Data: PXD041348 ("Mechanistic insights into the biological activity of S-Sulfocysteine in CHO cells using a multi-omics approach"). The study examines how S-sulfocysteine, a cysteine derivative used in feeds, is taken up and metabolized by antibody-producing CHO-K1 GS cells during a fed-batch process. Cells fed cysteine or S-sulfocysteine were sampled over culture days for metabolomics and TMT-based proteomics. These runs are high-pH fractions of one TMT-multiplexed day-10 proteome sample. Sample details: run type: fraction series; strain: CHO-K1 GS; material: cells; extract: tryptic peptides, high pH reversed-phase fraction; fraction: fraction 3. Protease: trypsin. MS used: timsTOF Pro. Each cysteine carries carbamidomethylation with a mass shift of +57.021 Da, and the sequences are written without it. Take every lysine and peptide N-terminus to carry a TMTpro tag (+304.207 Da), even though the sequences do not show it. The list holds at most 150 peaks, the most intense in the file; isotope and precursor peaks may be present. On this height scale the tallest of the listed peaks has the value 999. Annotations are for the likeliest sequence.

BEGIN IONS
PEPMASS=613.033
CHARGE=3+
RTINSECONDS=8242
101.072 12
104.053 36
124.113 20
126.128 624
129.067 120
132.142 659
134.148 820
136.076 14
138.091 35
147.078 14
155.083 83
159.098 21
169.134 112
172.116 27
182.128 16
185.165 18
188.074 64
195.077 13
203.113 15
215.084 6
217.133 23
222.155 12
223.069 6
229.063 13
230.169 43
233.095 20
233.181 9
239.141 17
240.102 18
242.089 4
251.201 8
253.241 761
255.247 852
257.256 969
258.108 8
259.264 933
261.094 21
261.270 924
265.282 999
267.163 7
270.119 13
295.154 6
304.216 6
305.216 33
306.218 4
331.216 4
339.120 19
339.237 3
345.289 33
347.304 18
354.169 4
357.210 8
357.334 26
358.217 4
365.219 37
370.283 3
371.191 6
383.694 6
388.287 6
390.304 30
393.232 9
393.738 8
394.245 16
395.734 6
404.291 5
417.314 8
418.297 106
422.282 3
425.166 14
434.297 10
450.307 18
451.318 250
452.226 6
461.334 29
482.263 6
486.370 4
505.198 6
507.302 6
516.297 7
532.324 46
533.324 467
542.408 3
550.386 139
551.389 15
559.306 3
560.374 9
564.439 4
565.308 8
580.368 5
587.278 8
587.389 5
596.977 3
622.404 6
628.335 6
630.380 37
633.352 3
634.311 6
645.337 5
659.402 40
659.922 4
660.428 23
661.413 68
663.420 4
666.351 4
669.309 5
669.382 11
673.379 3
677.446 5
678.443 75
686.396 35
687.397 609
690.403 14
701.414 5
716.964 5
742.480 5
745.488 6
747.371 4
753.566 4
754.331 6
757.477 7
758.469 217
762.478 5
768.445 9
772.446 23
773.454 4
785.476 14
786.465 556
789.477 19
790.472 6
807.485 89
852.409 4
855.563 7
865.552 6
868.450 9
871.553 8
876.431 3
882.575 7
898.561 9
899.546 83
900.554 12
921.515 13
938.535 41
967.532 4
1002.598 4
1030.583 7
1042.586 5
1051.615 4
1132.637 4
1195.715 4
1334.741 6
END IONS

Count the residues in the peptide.
Residue count: 11.

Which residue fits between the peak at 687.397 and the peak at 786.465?
gap=99.068; residue=valine (V); residue mass=99.068

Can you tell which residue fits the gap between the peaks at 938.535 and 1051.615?
The gap amounts to 113.080; the matching residue is leucine or isoleucine (L/I) at residue mass 113.084.

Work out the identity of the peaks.
| m/z | ion |
|---|---|
| 451.318 | y1 +K |
| 550.386 | y2 +V |
| 678.443 | y3 +Q |
| 807.485 | y4 +E |
| 938.535 | y5 +M |
| 1051.615 | y6 +I |
| 418.297 | b1 +L |
| 533.324 | b2 +D |
| 630.380 | b3 +P |
| 687.397 | b4 +G |
| 786.465 | b5 +V |
| 899.546 | b6 +I |
| 1030.583 | b7 +M |
| 661.413 | y3-NH3 |
| 331.216 | y3-NH3++ |
| 789.477 | y4-H2O |
| 395.734 | y4-NH3++ |
| 669.382 | b4-H2O |
| 390.304 | a1 |
| 659.402 | a4 |
| 758.469 | a5 |
| 871.553 | a6 |
| 1002.598 | a7 |
| 101.072 | Imm-Q |
| 104.053 | Imm-M |
| 305.216 | intact tag |
| 126.128 | reporter |
| 132.142 | reporter |
| 134.148 | reporter |
| 306.218 | intact tag iso1 |
| 551.389 | y2 iso1 |
| 900.554 | b6 iso1 |

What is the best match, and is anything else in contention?
LDPGVIMEQVK [near certain]

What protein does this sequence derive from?
Mitochondrial import inner membrane translocase subunit (Timm13, A0A3L7HHK7), residues 17 to 27.

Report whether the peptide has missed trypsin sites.
The peptide contains none.